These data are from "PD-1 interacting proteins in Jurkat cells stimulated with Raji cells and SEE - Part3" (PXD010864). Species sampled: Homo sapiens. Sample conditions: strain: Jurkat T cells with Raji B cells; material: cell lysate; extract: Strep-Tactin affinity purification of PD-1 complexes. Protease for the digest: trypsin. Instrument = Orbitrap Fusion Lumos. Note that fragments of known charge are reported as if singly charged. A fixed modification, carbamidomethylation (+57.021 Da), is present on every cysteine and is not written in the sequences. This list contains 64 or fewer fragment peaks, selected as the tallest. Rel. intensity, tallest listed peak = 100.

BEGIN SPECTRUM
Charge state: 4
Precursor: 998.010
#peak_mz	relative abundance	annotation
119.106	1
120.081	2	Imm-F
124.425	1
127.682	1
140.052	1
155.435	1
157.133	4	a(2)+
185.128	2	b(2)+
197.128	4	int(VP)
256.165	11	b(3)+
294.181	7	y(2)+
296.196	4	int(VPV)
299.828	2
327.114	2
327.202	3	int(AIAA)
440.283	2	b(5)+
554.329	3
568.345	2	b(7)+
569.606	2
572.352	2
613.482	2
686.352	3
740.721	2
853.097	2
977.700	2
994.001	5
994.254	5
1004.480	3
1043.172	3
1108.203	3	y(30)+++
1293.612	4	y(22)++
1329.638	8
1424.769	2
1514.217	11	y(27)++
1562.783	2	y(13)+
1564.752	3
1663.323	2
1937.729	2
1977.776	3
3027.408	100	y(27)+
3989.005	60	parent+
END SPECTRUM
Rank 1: AIAIAAGVPVVPGTDAPITSLHEAHEFSNTYGFPIIFK with a calcium ion in place of two protons (+37.947 Da); the site is not settled
Confidence: 0.40